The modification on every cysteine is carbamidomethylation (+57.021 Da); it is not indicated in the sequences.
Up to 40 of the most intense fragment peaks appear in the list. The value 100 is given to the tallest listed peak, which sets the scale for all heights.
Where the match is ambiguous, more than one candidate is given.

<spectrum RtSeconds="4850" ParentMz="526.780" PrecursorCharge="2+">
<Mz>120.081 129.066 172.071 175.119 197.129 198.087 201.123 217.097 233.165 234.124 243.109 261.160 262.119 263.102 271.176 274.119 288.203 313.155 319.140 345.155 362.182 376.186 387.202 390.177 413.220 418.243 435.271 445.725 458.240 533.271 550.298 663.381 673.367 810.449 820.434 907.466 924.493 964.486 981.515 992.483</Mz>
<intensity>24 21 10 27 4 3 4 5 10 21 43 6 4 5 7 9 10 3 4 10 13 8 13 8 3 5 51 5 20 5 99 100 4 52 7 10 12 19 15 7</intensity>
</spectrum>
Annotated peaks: 175.119 -> y1, 288.203 -> y2, 435.271 -> y3, 550.298 -> y4, 663.381 -> y5, 810.449 -> y6, 924.493 -> y7, 981.515 -> y8, 129.066 -> b2, 243.109 -> b3, 390.177 -> b4, 271.176 -> y2-17, 418.243 -> y3-17, 533.271 -> y4-17, 907.466 -> y7-17, 964.486 -> y8-17, 362.182 -> a4, 172.071 -> int. GN, 233.165 -> int. FL-28, 234.124 -> int. NF-28, 261.160 -> int. FL, 262.119 -> int. NF, 263.102 -> int. DF, 319.140 -> int. GNF, 376.186 -> int. FLD, 120.081 -> immonium F
Sequence: AGNFLDFLR (99%)
Mods: none
Theoretical neutral mass: 1051.5451 Da
Matched intensity: 86%
Bonds covered: 8 of 8
From protein: Calponin homology domain protein, putative (EHI_199000, C4LWU6)
Location: 241-249
Residues whose order the peaks leave open: none

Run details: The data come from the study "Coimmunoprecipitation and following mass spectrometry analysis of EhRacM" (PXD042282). This one is from Entamoeba histolytica HM-1:IMSS. Experimental condition: strain: HM-1:IMSS; material: trophozoites; genotype: HA-EhRacM overexpression; treatment: DSP crosslinking; medium: BIS medium; extract: anti-HA co-immunoprecipitation eluate. The enzyme used for digestion was trypsin. Acquisition instrument: Orbitrap Fusion Lumos.